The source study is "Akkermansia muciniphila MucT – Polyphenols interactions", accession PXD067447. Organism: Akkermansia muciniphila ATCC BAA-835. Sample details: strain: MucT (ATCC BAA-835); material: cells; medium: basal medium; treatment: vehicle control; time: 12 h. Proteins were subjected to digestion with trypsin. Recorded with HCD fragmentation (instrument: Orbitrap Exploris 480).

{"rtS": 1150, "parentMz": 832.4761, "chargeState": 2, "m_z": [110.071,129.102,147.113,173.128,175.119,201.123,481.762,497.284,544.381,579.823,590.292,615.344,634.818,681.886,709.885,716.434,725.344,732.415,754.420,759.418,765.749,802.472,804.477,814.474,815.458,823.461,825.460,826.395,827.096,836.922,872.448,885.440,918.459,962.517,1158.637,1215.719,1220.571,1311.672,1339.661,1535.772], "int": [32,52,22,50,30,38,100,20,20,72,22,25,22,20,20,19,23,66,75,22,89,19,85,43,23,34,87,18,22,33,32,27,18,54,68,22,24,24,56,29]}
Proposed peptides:
  TVTFSNGLKGDGKLVK [90%]
Mods: none | Precursor error: +4.3 ppm | Backbone bonds with an ion: 6 of 15 | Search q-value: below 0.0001 | Protein: Outer membrane autotransporter barrel domain protein (Amuc_1283, B2URM3) | Protein's organism: Akkermansia muciniphila
Peak assignments:
129.102 → y1-H2O
147.113 → y1
173.128 → a2
201.123 → b2
544.381 → y5
681.886 → y13²⁺
709.885 → b14²⁺
716.434 → y7
732.415 → y14²⁺
759.418 → b15²⁺
823.461 → precursor-H2O²⁺
Probably mixed in: SDQRPLSTPGTGAAPVHAGSLPQPR, charge 3, m/z 833.10; its peaks: y1 175.119, y4 497.284, y7 754.420, y8 825.460, b8 885.440, y9 962.517, y11 1158.637, b14 1339.661, b16 1535.772